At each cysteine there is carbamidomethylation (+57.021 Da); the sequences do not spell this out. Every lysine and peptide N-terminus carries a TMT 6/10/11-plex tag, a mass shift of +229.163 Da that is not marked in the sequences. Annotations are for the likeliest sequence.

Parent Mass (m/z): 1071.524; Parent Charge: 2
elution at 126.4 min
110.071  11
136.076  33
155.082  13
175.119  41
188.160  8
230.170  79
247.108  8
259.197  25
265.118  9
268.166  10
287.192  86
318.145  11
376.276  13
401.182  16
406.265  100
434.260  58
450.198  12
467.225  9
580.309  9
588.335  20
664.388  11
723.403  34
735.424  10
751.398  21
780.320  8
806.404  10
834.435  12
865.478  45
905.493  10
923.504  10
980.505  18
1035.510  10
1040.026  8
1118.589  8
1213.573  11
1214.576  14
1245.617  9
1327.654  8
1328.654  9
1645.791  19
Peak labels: 175.119: y1; 467.225: y3; 580.309: y4; 865.478: y7; 980.505: y8; 287.192: b1; 434.260: b2; 588.335: b4; 751.398: b5; 450.198: y3-NH3; 1327.654: y11-CH4SO; 834.435: b6-CH4SO; 1213.573: b9-CH4SO; 259.197: a1; 406.265: a2; 723.403: a5; 155.082: internal PG; 247.108: internal YT-H2O; 265.118: internal YT; 318.145: internal PGY; 136.076: immonium Y; 230.170: tag ion; 1214.576: b9-CH4SO iso1; 1328.654: y11-CH4SO iso1
Proposed sequence: GFPGYM(+15.99)YTDLATIYER [high]
Modifications: oxidation on M6; Monoisotopic mass: 2141.0342 Da; Bond coverage: 9 of 15; Order not fixed by the main ion series: P3-G4, M6-T8, L10-T12, Y14-E15
Looks chimeric with: LSSFATSVAEDQSVASLTAPQTEETGK [z=3] - 376.276: y1; 664.388: b4; 735.424: b5; 923.504: b7; 1118.589: y8

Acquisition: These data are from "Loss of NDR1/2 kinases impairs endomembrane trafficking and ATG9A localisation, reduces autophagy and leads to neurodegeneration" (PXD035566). The sample was sourced from Mus musculus. Experimental condition: strain: C57BL/6J background; material: hippocampus; time: postnatal day 20; extract: total proteome (phospho-enrichment flow-through), high-pH reversed-phase fraction; tmt mix: 5 control and 5 Ndr1/2 double knockout hippocampi; fraction: high-pH fraction 4. Digestion enzyme: trypsin. For these measurements the instrument was Orbitrap Eclipse and fragmentation was done by HCD.